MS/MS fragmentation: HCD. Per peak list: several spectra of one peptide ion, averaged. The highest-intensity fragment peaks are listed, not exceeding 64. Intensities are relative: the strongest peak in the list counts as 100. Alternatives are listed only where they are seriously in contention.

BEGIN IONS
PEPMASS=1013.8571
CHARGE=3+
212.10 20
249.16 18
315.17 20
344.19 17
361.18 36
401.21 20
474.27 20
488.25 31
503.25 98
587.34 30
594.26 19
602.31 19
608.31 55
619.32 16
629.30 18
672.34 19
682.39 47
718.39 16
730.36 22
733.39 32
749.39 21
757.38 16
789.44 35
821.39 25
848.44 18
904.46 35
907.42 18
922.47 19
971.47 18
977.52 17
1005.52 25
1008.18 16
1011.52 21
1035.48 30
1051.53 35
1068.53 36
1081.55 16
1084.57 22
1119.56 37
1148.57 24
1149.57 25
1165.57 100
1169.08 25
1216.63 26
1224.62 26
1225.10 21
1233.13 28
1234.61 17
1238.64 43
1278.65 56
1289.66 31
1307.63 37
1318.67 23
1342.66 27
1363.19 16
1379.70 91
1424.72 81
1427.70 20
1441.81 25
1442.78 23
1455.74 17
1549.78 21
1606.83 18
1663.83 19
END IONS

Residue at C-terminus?
Arginine (R)

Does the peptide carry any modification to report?
Yes, record malonylation on S1.

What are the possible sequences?
S(mal)TLRQLTKFAGSGGGLTINFDAMLLGER (99%)

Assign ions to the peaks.
y3 361.18, y4 474.27, y5 587.34, y6 718.39, y7 789.44, y8 904.46, y9 1051.53, y10 1165.57, y11 1278.65, y12 1379.70, y14 1549.78, y15 1606.83, y16 1663.83, b5 672.34, b11 1289.66, b20^2+ 1068.53, y10-NH3 1148.57, y22-NH3^2+ 1119.56, b10-NH3^2+ 608.31, b27-NH3^2+ 1424.72, precursor-NH3^3+ 1008.18, y10-NH3 isotope 1149.57

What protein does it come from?
Nucleoid-associated protein YejK (yejK, P33920), residues 277 to 304.

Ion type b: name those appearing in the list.
b5, b11 and b20.

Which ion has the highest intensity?
The ion y10 accounts for m/z 1165.57: the last 10 residues (NFDAMLLGER), charge 1+.